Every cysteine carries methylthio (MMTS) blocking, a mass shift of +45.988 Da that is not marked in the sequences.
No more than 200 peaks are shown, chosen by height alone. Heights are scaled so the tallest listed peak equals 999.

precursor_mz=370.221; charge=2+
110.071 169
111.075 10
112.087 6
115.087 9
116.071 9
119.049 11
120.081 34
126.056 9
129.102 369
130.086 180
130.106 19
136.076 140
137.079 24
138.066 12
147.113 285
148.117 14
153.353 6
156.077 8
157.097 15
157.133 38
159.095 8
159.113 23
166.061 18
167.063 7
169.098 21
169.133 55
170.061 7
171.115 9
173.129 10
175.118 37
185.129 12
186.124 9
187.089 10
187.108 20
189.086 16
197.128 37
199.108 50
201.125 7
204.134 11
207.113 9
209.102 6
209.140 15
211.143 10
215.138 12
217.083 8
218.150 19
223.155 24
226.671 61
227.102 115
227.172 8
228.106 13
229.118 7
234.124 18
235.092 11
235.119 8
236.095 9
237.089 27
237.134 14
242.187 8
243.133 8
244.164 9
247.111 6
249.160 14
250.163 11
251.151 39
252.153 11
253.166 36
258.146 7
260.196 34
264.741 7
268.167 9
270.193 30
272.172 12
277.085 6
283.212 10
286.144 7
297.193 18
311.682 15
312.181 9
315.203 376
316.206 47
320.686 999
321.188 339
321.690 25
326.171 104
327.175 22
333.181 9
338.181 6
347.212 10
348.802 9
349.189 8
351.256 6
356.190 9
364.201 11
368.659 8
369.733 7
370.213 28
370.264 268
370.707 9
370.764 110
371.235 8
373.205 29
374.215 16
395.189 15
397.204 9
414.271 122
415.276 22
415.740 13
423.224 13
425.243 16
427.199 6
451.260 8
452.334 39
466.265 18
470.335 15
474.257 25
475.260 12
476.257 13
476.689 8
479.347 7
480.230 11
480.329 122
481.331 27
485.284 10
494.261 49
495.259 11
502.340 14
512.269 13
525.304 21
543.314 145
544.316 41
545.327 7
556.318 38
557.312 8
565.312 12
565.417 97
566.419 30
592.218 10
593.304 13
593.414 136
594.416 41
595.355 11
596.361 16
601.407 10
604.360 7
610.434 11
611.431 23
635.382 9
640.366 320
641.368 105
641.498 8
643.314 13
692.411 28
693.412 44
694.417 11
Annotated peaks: 147.11 [y1]; 218.15 [y2]; 315.20 [y3]; 414.27 [y4]; 543.31 [y5]; 640.37 [y6]; 320.69 [y6²⁺]; 197.13 [b2]; 326.17 [b3]; 425.24 [b4]; 129.10 [y1-H2O]; 130.09 [y1-NH3]; 201.13 [y2-NH3]; 297.19 [y3-H2O]; 525.30 [y5-H2O]; 311.68 [y6-H2O²⁺]; 169.13 [a2]; 169.10 [int(PA)]; 199.11 [int(PE-CO)]; 227.10 [int(PE)]; 229.12 [int(EV)]; 268.17 [int(VPA)]; 423.22 [int(PEVP)]; 494.26 [int(PEVPA)]; 130.11 [y1-H2O iso1]; 148.12 [y1 iso1]; 228.11 [int(PE) iso1]; 312.18 [y6-H2O²⁺ iso1]; 316.21 [y3 iso1]; 321.19 [y6²⁺ iso1]; 321.69 [y6²⁺ iso2]; 327.18 [b3 iso1]; 415.28 [y4 iso1]; 544.32 [y5 iso1]; 641.37 [y6 iso1]
Call: VPEVPAK
Chance of being right: 0.99
Modifications: none
Elemental formula: C34H58N8O10
Calculated mass: 738.4276 Da
Matched intensity: 60%

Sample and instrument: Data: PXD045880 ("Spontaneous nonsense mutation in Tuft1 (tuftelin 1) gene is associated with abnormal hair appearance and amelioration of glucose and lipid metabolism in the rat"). Taxonomy: Rattus norvegicus. Liver powder solubilised in 1% SDS, reduced with TCEP, alkylated with MMTS, SP4 cleanup, Lys-C/trypsin digestion, C18 desalting; 50 cm C18 nanoLC, 120 min gradient, Orbitrap Exploris 480 DDA with FAIMS (-40/-60 V). Sample details: strain: BXH6 recombinant inbred; material: liver; genotype: Tuft1 nonsense mutant. Protein cleavage by trypsin. Acquisition: HCD on Orbitrap Exploris 480.